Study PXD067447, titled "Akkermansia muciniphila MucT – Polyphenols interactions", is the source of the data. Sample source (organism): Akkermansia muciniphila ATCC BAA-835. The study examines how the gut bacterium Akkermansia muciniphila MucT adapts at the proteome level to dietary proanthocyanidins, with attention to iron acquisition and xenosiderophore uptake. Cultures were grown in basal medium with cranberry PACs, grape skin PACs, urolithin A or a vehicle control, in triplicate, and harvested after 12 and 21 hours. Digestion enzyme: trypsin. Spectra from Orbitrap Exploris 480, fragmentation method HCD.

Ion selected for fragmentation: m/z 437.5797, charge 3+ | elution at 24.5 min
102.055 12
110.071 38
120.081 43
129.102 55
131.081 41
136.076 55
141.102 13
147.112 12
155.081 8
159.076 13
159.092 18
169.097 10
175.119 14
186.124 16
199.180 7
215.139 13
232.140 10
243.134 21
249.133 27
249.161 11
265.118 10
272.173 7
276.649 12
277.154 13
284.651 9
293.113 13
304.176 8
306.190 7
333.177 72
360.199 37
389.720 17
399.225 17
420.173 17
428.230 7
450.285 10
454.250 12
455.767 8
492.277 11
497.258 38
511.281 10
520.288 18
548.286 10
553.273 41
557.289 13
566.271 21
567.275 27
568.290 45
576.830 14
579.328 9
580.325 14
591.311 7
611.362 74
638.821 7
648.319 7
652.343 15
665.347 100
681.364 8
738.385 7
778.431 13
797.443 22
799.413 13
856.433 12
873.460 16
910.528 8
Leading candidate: SAIEIWPKNPR (prob. 0.99)
Mods: none | Calculated monoisotopic mass: 1309.7143 Da | Precursor error: +2.3 ppm | Bonds covered: 6 of 10 | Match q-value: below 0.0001 | Precursor neutral mass: 1309.717 Da | Residues whose order the peaks leave open: S1-A2, I3-E4, P7-N9
Assigned peaks: 102.055 imm(E); 131.081 a2; 159.076 b2; 159.092 imm(W); 175.119 y1; 272.173 y2; 399.225 y6++; 455.767 y7++; 511.281 b9-H2O++; 520.288 b9++; 576.830 y9++; 611.362 y5; 797.443 y6; 910.528 y7
Likely also present: QAVRDVFGKEYLLPAHQGR/5 at m/z 437.64, with 232.140 y2; 360.199 y3; 497.258 y4; 665.347 y6; 778.431 y7; 873.460 b8